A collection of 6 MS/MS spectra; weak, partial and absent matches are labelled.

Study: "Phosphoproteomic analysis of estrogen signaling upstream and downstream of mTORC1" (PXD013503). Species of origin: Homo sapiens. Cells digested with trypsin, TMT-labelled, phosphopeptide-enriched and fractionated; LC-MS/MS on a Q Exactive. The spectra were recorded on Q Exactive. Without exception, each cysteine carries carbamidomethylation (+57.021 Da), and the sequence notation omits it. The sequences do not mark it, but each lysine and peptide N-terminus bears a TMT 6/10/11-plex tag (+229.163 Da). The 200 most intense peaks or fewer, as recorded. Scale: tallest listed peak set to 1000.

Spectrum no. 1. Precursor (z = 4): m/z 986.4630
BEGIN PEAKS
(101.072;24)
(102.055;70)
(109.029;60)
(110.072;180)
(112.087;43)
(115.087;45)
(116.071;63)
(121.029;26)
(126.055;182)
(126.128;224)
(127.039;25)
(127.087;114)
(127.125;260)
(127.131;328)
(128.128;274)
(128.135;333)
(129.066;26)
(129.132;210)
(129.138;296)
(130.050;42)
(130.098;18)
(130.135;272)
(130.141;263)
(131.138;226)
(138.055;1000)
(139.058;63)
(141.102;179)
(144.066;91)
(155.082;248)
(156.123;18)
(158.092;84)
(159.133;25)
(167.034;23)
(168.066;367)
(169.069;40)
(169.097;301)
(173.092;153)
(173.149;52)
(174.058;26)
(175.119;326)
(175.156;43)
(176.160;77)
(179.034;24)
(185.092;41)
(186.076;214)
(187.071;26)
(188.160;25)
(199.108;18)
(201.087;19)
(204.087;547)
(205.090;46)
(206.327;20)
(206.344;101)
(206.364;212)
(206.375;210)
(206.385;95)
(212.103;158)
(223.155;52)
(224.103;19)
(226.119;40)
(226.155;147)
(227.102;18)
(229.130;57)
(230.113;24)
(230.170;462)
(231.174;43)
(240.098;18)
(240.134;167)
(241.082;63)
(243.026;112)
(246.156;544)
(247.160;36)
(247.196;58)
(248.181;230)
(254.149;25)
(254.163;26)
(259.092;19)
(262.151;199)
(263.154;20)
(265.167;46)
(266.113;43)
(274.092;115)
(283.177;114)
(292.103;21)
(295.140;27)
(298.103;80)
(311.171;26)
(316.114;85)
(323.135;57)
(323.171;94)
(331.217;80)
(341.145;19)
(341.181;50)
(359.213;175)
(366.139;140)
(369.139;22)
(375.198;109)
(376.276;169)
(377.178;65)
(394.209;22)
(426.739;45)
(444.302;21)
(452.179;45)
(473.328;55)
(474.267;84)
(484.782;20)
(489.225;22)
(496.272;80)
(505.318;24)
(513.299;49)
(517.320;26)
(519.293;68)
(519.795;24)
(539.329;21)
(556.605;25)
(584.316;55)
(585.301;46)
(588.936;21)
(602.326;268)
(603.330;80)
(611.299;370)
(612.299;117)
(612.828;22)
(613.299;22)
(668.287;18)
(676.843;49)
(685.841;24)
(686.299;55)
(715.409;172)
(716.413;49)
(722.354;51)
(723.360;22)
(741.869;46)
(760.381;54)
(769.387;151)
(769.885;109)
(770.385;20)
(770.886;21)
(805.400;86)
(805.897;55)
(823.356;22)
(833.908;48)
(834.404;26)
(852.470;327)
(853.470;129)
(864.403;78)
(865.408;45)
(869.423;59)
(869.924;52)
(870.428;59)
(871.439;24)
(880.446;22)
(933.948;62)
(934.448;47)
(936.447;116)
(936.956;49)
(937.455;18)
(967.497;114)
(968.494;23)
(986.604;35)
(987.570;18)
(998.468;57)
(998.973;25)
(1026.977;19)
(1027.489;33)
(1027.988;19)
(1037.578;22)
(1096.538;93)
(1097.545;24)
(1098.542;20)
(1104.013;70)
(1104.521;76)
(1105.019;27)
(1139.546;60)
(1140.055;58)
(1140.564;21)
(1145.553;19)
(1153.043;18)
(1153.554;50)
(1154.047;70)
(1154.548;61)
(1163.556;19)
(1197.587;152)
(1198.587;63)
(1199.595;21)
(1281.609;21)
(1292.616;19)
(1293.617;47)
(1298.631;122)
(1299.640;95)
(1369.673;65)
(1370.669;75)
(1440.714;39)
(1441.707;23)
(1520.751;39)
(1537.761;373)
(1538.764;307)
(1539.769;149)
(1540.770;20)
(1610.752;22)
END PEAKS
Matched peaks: imm(Q) at 101.072, imm(E) at 102.055, imm(H) at 110.072, imm(R-NH3) at 112.087, reporter ion at 126.128, reporter ion at 127.125, reporter ion at 127.131, reporter ion at 128.128, reporter ion at 128.135, reporter ion at 129.132, reporter ion at 129.138, reporter ion at 130.135, reporter ion at 130.141, reporter ion at 131.138, y1-NH3 at 158.092, y1 at 175.119, internal GPG at 212.103, y2-NH3 at 229.130, intact tag at 230.170, intact tag M+1 at 231.174, internal PAA at 240.134, y2 at 246.156, y2 M+1 at 247.160, internal PGV at 254.149, internal GEE-H2O at 298.103, internal GPGV at 311.171, internal GEE at 316.114, y8+++ at 323.171, a1 at 331.217, internal EGPG at 341.145, internal PAAT at 341.181, b1 at 359.213, y3 at 375.198, y7++ at 426.739, y4 at 474.267, b4++ at 484.782, b2 at 496.272, b5-H3PO4++ at 519.293, b5-H3PO4++ M+1 at 519.795, y5-H2O at 584.316, y5-NH3 at 585.301, b11+++ at 588.936, y5 at 602.326, y5 M+1 at 603.330, b3 at 611.299, b3 M+1 at 612.299, b3 M+2 at 613.299, b8-H3PO4++ at 676.843, y6 at 715.409, y6 M+1 at 716.413, y14-H2O++ at 760.381, y14++ at 769.387, y14++ M+1 at 769.885, y14++ M+2 at 770.385, y14++ M+3 at 770.886, b10-H3PO4++ at 805.400, b10-H3PO4++ M+1 at 805.897, b11-H3PO4++ at 833.908, b11-H3PO4++ M+1 at 834.404, y7 at 852.470, y7 M+1 at 853.470, b12-H3PO4++ at 869.423, b12-H3PO4++ M+1 at 869.924, b12-H3PO4++ M+2 at 870.428, b13-H3PO4++ at 933.948, b13-H3PO4++ M+1 at 934.448, y8 at 967.497, y8 M+1 at 968.494, b14-H3PO4++ at 998.468, b14-H3PO4++ M+1 at 998.973, b15-H3PO4++ at 1026.977, b15-H3PO4++ M+1 at 1027.489, b15-H3PO4++ M+2 at 1027.988, b5-H3PO4 at 1037.578, y9 at 1096.538, y9 M+1 at 1097.545, y9 M+2 at 1098.542, b17-H3PO4++ at 1104.013, b17-H3PO4++ M+1 at 1104.521, b17-H3PO4++ M+2 at 1105.019, b18-H3PO4++ at 1153.554, b18-H3PO4++ M+1 at 1154.047, b18-H3PO4++ M+2 at 1154.548, y10 at 1197.587, y10 M+1 at 1198.587, y10 M+2 at 1199.595, y11-NH3 at 1281.609, y11 at 1298.631, y11 M+1 at 1299.640, y12 at 1369.673, y12 M+1 at 1370.669, y13 at 1440.714, y13 M+1 at 1441.707, y14 at 1537.761, y14 M+1 at 1538.764, y14 M+2 at 1539.769, y14 M+3 at 1540.770
Matches:
1. EHDKS[Phospho]GEEEQGAEEGPGVPAATTEDHIQVEAR selected as M+2 (prob. 99%)

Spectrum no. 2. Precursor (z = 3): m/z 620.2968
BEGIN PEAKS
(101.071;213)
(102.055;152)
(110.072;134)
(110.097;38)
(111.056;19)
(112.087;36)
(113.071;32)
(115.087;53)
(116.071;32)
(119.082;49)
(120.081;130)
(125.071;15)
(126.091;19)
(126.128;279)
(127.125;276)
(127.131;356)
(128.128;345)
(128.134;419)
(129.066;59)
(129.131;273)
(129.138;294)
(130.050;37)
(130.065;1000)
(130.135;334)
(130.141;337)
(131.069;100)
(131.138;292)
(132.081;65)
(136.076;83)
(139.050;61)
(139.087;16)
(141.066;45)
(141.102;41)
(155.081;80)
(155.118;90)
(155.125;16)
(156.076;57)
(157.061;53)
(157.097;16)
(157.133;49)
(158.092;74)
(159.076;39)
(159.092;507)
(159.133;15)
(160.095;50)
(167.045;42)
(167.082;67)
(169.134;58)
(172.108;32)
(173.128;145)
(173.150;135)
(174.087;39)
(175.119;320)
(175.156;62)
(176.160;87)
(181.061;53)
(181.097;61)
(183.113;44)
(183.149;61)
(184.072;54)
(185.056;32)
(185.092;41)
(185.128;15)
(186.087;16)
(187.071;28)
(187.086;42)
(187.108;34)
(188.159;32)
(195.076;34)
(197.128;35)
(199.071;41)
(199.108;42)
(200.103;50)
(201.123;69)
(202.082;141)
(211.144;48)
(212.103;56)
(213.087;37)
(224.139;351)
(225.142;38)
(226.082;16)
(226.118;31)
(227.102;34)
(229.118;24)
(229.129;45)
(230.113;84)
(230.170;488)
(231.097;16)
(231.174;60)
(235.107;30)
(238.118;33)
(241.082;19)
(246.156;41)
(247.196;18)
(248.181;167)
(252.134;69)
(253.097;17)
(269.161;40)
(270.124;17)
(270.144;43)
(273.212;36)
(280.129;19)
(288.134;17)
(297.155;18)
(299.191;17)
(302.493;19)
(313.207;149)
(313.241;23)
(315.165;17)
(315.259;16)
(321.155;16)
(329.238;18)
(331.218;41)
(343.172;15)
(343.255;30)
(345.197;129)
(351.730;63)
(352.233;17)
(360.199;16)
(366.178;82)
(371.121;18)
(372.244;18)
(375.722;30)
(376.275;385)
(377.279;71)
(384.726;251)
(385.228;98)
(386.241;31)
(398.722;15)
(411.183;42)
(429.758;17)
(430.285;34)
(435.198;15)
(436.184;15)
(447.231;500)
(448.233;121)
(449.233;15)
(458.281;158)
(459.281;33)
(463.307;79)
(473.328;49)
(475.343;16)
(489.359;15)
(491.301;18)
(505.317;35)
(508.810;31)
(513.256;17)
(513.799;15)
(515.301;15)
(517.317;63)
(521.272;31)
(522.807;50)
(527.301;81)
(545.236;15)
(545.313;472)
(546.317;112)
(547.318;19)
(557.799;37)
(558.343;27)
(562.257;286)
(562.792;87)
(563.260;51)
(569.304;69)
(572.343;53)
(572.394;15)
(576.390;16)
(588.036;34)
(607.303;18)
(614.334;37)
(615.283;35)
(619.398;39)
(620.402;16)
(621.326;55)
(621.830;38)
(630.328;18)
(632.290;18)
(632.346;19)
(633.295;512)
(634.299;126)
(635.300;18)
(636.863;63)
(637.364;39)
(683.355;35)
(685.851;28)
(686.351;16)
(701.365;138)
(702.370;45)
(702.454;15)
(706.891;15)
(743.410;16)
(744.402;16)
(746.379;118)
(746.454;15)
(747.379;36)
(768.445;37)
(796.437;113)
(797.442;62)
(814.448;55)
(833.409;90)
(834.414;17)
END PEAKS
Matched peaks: imm(R-NH3) at 112.087, reporter ion at 126.128, reporter ion at 127.125, reporter ion at 127.131, reporter ion at 128.128, reporter ion at 128.134, reporter ion at 129.131, reporter ion at 129.138, reporter ion at 130.135, reporter ion at 130.141, reporter ion at 131.138, y1-NH3 at 158.092, y1 at 175.119, y2-NH3 at 229.129, intact tag at 230.170, intact tag M+1 at 231.174, y2 at 246.156, internal LNS-H2O at 297.155, internal LNS at 315.165, y3-NH3 at 343.172, b1 at 345.197, y3 at 360.199, a2 at 430.285, y4 at 447.231, y4 M+1 at 448.233, y4 M+2 at 449.233, b2 at 458.281, b2 M+1 at 459.281, a3 at 517.317, b3-H2O at 527.301, y5-NH3 at 545.236, b3 at 545.313, b3 M+1 at 546.317, b3 M+2 at 547.318, y5 at 562.257, y5 M+1 at 563.260, b4-H2O at 614.334, y6-H2O at 615.283, b4 at 632.346, y6 at 633.295, y6 M+1 at 634.299, y6 M+2 at 635.300, b5-H3PO4 at 701.365, b5-H3PO4 M+1 at 702.370, y7 at 746.379, y7 M+1 at 747.379, b6-H3PO4 at 814.448, y8 at 833.409, y8 M+1 at 834.414
Matches:
1. DISSS[Phospho]LNSLADSNAR (prob. 60%)
2. DISS[Phospho]SLNSLADSNAR (prob. 30%)

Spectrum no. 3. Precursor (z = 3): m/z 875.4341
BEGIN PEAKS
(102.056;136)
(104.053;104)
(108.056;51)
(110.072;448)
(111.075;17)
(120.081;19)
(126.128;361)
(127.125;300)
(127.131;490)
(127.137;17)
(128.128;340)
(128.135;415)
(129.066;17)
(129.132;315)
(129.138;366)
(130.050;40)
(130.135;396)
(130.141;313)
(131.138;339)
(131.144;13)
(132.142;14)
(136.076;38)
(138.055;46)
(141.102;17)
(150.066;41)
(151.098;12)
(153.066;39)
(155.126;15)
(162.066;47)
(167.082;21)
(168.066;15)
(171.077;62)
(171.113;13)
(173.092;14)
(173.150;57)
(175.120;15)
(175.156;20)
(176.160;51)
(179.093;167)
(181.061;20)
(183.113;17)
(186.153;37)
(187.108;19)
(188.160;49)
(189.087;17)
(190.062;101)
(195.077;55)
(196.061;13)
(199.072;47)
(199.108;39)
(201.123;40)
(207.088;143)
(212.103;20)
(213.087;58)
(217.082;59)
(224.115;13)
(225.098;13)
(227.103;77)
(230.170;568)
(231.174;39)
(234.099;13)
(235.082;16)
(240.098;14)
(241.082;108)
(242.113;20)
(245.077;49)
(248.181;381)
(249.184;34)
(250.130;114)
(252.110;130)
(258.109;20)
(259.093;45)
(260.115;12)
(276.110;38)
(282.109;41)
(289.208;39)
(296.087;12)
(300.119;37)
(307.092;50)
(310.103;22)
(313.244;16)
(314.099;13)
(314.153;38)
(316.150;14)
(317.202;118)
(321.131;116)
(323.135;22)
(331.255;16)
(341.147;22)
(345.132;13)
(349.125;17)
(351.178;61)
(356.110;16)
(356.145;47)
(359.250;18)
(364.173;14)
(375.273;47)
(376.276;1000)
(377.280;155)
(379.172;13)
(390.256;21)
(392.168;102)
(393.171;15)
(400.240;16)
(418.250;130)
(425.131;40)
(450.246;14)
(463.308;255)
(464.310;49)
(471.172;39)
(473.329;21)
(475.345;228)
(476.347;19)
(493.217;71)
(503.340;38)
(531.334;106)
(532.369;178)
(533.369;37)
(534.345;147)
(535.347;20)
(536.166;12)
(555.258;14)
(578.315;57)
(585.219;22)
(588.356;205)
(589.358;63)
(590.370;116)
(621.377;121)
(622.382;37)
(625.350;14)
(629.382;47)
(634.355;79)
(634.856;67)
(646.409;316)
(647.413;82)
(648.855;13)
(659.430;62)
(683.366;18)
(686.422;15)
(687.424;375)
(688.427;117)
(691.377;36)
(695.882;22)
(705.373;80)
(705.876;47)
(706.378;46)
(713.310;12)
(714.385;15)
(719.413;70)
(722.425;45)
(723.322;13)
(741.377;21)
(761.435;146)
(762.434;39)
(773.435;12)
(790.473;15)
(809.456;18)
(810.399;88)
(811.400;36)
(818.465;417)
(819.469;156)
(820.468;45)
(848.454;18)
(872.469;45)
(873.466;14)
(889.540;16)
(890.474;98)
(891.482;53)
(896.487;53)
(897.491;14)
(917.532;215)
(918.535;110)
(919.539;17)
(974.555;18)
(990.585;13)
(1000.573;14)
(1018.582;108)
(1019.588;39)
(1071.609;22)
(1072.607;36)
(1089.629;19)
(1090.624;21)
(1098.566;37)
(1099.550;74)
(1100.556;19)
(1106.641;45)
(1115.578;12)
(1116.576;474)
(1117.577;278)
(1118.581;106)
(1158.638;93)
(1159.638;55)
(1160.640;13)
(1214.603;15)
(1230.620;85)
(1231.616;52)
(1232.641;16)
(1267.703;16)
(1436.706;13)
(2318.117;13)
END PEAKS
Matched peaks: no assignments
Matches: unknown

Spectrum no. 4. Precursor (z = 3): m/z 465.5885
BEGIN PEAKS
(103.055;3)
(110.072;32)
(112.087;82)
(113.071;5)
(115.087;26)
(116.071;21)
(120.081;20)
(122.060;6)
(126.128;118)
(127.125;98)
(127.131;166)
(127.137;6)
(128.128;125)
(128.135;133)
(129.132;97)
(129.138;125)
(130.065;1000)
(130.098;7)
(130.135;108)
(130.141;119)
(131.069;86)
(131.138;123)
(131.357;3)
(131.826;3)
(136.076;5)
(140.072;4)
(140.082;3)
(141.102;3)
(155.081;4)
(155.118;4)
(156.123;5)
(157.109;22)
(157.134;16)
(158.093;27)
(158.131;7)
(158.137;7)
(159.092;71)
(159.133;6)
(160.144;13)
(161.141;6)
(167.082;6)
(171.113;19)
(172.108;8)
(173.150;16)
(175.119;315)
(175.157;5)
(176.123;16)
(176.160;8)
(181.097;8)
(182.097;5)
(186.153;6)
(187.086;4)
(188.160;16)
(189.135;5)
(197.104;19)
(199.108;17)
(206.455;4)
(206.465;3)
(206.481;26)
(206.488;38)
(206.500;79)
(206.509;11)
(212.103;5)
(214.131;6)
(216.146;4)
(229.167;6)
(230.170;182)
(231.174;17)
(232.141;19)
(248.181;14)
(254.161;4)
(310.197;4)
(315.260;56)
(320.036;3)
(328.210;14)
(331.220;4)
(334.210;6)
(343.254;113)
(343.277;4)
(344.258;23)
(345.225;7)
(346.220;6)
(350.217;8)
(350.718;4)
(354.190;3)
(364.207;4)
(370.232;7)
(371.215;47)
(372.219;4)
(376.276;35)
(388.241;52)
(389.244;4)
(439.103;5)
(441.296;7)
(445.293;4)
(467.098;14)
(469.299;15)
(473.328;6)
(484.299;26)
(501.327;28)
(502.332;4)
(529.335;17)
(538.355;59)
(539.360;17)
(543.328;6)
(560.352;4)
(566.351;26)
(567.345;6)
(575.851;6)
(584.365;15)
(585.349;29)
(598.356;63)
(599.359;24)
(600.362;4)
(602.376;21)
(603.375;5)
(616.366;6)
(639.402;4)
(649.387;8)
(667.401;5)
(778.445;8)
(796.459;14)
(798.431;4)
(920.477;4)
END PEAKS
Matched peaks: imm(R-NH3) at 112.087, reporter ion at 126.128, reporter ion at 127.125, reporter ion at 127.131, reporter ion at 127.137, reporter ion at 128.128, reporter ion at 128.135, reporter ion at 129.132, reporter ion at 129.138, reporter ion at 130.135, reporter ion at 130.141, reporter ion at 131.138, y1-H2O at 157.109, y1-NH3 at 158.093, imm(W) at 159.092, internal IG at 171.113, y1 at 175.119, y1 M+1 at 176.123, internal PT-H2O at 181.097, internal PT at 199.108, internal GR at 214.131, intact tag at 230.170, intact tag M+1 at 231.174, a1 at 315.260, y2 at 331.220, b1 at 343.254, b1 M+1 at 344.258, y6++ at 350.217, y6++ M+1 at 350.718, y3-H2O at 370.232, y3-NH3 at 371.215, y3-NH3 M+1 at 372.219, y3 at 388.241, y3 M+1 at 389.244, y4-NH3 at 484.299, y4 at 501.327, y4 M+1 at 502.332, b2 at 529.335, y5-H2O at 584.365, y5-NH3 at 585.349, b3-H3PO4 at 598.356, b3-H3PO4 M+1 at 599.359, b3-H3PO4 M+2 at 600.362, y5 at 602.376, y5 M+1 at 603.375, b5-H3PO4 at 796.459
Matches:
1. IWS[Phospho]PTIGRR (prob. 98%)

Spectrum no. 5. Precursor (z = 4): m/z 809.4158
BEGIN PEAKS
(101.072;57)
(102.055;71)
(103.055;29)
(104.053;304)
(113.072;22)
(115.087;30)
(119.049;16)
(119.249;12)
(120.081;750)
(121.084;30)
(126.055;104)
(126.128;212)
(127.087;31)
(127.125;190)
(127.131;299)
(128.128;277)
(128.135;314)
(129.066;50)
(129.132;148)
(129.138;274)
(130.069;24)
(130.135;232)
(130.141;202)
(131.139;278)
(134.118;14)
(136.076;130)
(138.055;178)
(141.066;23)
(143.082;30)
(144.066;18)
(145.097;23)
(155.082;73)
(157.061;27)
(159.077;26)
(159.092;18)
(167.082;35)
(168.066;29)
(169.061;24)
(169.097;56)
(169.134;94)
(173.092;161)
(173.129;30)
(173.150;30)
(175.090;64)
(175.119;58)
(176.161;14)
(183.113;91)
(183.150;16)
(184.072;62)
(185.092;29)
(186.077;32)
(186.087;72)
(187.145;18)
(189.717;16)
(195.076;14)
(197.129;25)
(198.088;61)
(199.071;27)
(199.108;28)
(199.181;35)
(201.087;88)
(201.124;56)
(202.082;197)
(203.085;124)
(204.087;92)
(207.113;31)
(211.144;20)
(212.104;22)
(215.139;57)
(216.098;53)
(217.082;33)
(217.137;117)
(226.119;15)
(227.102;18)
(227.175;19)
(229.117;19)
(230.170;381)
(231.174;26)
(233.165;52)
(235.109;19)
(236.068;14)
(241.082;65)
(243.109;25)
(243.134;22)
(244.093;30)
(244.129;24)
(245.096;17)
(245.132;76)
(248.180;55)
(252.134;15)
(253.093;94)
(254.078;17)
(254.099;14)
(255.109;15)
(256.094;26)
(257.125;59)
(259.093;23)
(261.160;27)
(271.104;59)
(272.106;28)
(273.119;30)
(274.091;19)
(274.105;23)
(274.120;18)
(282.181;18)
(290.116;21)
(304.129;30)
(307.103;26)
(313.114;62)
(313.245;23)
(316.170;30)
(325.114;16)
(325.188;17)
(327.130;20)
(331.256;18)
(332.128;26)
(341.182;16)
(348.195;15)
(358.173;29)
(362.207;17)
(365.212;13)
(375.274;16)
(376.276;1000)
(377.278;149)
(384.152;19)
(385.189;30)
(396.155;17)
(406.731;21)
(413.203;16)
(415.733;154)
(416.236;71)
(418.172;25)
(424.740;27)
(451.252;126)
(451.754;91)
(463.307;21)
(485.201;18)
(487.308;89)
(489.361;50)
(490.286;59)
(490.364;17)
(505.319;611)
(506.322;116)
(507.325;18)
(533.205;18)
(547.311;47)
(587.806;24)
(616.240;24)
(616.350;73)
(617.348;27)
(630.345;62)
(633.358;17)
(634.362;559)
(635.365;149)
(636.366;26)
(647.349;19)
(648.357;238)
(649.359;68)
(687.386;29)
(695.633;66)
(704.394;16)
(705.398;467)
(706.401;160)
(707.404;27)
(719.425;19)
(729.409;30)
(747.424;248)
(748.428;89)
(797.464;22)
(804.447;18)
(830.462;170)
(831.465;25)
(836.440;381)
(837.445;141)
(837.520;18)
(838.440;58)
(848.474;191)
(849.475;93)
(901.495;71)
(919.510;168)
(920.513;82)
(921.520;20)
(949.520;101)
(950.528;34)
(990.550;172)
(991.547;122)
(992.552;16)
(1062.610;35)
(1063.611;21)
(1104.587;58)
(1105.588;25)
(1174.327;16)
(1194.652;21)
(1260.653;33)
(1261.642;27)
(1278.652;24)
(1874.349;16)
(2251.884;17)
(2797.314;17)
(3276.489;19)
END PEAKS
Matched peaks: internal GA-CO at 101.072, imm(E) at 102.055, imm(M) at 104.053, internal AA-CO at 115.087, imm(F) at 120.081, imm(F) M+1 at 121.084, reporter ion at 126.128, reporter ion at 127.125, reporter ion at 127.131, reporter ion at 128.128, reporter ion at 128.135, internal GA at 129.066, reporter ion at 129.132, reporter ion at 129.138, reporter ion at 130.135, reporter ion at 130.141, reporter ion at 131.139, imm(Y) at 136.076, internal GT-H2O at 141.066, internal AA at 143.082, internal TA-CO at 145.097, internal TA-H2O at 155.082, internal GT at 159.077, internal TA at 173.092, internal TV-CO at 173.129, internal AM-CO at 175.090, internal TV-H2O at 183.113, internal NS-H2O at 184.072, internal AN at 186.087, internal LT-CO at 187.145, internal LT-H2O at 197.129, internal GAS-H2O at 198.088, internal TD-H2O at 199.071, internal LI-CO at 199.181, internal AE at 201.087, internal TV at 201.124, internal NS at 202.082, internal AM at 203.085, internal SF-CO at 207.113, internal LT at 215.139, internal GAS at 216.098, internal TD at 217.082, internal ML-CO at 217.137, internal TAA-H2O at 226.119, internal LI at 227.175, intact tag at 230.170, intact tag M+1 at 231.174, internal FL-CO at 233.165, internal SF at 235.109, internal EE-H2O at 241.082, internal DGA at 244.093, internal TAA at 244.129, internal ML at 245.132, internal ANS-H2O at 255.109, internal TDG-H2O at 256.094, internal AAN at 257.125, internal EE at 259.093, internal FL at 261.160, internal SAM-H2O at 272.106, internal ANS at 273.119, internal TDG at 274.105, internal SAM at 290.116, internal AML at 316.170, internal MAE at 332.128, internal SFL at 348.195, internal TAAN at 358.173, internal FLT at 362.207, y1 at 376.276, y1 M+1 at 377.278, y2-H2O at 487.308, b2 at 490.286, y2 at 505.319, y2 M+1 at 506.322, y2 M+2 at 507.325, b3 at 547.311, y3-H2O at 616.350, y3-H2O M+1 at 617.348, b4-H2O at 630.345, y3 at 634.362, y3 M+1 at 635.365, y3 M+2 at 636.366, b4 at 648.357, b4 M+1 at 649.359, y4-H2O at 687.386, y4 at 705.398, y4 M+1 at 706.401, y4 M+2 at 707.404, a5 at 719.425, b5-H2O at 729.409, b5 at 747.424, b5 M+1 at 748.428, b6-H2O at 830.462, b6-H2O M+1 at 831.465, y5 at 836.440, y5 M+1 at 837.445, y5 M+2 at 838.440, b6 at 848.474, b6 M+1 at 849.475, b7-H2O at 901.495, b7 at 919.510, b7 M+1 at 920.513, b7 M+2 at 921.520, y6 at 949.520, y6 M+1 at 950.528, b8 at 990.550, b8 M+1 at 991.547, b8 M+2 at 992.552, y7 at 1062.610, y7 M+1 at 1063.611, b9 at 1104.587, b9 M+1 at 1105.588, b11-H2O at 1260.653, b11-H2O M+1 at 1261.642, b11 at 1278.652
Matches:
1. PYGTVTAANSSFLTDGASAMLIMAEEK selected as M+1 (prob. 99%)

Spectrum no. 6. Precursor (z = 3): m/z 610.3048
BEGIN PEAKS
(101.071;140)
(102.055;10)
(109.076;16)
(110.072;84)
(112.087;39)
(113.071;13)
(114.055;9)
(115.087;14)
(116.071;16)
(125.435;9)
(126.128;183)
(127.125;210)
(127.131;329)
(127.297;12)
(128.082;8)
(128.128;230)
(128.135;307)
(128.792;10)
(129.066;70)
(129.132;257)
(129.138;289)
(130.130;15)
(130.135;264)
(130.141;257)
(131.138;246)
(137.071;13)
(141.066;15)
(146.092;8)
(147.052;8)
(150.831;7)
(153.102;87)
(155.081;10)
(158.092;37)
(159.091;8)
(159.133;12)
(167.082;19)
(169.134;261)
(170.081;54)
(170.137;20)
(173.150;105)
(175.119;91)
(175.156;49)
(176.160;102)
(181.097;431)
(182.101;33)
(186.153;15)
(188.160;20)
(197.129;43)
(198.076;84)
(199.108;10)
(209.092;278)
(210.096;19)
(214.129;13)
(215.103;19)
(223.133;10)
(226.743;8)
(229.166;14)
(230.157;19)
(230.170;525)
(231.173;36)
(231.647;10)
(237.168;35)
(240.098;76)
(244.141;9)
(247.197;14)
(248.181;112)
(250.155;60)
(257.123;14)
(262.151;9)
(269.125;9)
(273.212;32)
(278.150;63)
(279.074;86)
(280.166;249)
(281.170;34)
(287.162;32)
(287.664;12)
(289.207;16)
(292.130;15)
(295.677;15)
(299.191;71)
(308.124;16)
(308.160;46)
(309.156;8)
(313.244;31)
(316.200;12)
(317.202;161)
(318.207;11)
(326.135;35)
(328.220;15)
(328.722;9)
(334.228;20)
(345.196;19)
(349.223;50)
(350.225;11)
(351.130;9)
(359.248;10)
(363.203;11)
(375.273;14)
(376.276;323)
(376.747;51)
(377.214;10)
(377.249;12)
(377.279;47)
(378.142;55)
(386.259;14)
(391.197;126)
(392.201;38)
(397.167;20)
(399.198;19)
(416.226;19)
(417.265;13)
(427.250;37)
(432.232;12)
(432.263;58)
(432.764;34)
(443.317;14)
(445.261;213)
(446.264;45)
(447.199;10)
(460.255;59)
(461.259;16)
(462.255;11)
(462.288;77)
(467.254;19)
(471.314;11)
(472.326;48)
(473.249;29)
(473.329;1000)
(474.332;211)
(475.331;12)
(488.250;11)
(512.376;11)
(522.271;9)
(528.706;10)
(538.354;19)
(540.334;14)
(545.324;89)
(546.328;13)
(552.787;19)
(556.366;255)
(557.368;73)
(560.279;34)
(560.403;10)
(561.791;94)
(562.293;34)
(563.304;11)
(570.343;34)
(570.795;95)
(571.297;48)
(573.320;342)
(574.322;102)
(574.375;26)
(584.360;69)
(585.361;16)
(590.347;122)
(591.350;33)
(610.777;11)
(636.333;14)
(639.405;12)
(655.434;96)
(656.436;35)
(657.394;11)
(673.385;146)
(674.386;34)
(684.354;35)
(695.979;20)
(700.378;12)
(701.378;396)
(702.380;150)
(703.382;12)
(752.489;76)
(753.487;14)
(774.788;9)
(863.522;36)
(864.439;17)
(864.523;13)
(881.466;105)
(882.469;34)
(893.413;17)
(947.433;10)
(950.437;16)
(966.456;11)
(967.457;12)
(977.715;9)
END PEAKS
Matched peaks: imm(Q) at 101.071, reporter ion at 126.128, reporter ion at 127.125, reporter ion at 127.131, reporter ion at 128.128, reporter ion at 128.135, reporter ion at 129.132, reporter ion at 129.138, reporter ion at 130.130, reporter ion at 130.135, reporter ion at 130.141, reporter ion at 131.138, intact tag at 230.170, intact tag M+1 at 231.173, y2++ at 237.168, a1 at 289.207, b1 at 317.202, b1 M+1 at 318.207, y4-H3PO4++ at 328.220, y4-H3PO4++ M+1 at 328.722, y1-NH3 at 359.248, y1 at 376.276, y5-H3PO4++ at 376.747, y5-H3PO4++ M+1 at 377.249, internal T[Phospho]PV at 378.142, a2 at 417.265, b2-H2O at 427.250, b2 at 445.261, b2 M+1 at 446.264, y6-H3PO4++ at 467.254, y2 at 473.329, y2 M+1 at 474.332, y2 M+2 at 475.331, a3 at 545.324, a3 M+1 at 546.328, y3-H3PO4 at 556.366, y3-H3PO4 M+1 at 557.368, b3 at 573.320, b3 M+1 at 574.322, y3-H2O at 636.333, y4-H3PO4 at 655.434, y4-H3PO4 M+1 at 656.436, a4 at 673.385, a4 M+1 at 674.386, b4-NH3 at 684.354, b4 at 701.378, b4 M+1 at 702.380, b4 M+2 at 703.382, y5-H3PO4 at 752.489, y5-H3PO4 M+1 at 753.487, b6-H3PO4 at 881.466, b6-H3PO4 M+1 at 882.469
Matches:
1. SQQQPT[Phospho]PVT[Phospho]PK (prob. 99%)